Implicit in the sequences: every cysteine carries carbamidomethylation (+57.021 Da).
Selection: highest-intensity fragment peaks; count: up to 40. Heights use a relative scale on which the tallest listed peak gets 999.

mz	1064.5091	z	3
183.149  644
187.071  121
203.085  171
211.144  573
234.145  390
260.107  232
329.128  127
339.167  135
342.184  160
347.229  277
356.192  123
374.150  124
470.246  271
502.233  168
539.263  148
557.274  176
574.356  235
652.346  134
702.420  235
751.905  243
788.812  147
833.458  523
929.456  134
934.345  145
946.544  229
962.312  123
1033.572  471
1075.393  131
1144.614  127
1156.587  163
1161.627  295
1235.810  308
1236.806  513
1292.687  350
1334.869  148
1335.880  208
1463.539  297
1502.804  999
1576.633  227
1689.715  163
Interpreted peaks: 234.145 [y2 +SK] | 347.229 [y3 +L] | 574.356 [y5 +NL] | 702.420 [y6 +Q] | 833.458 [y7 +M] | 946.544 [y8 +I] | 1033.572 [y9 +S] | 1161.627 [y10 +Q] | 1292.687 [y11 +M] | 1502.804 [y13 +PI] | 751.905 [y13²⁺] | 203.085 [b2 +AM] | 502.233 [b5 +EGL] | 1463.539 [b15] | 1576.633 [b16 +I] | 1689.715 [b17 +L] | 1144.614 [y10-NH3] | 183.149 [internal LP-CO] | 187.071 [internal EG] | 211.144 [internal LP] | 260.107 [internal MQ] | 342.184 [internal PIM] | 356.192 [internal QNL] | 374.150 [internal MQN] | 470.246 [internal PIMQ] | 557.274 [internal PIMQS]
Best candidate: AMEGLGMDEGDGEGNILPIMQSIMQNLLSK
Estimated confidence: strong, 90%
Other contenders: none close
Explained intensity: 75%; Cleavages seen: 14 of 29; Source protein: Peroxisomal biogenesis factor 19 (PEX19, P40855); Protein positions: 156-185; Taxon: Homo sapiens; Neutral mass: 3190.505 Da

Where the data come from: The sample originates from Homo sapiens. The sample: strain: HEK-293; material: cells; method: Q Exactive shotgun LC-MS/MS. Protease used: trypsin. Fragmentation technique: HCD.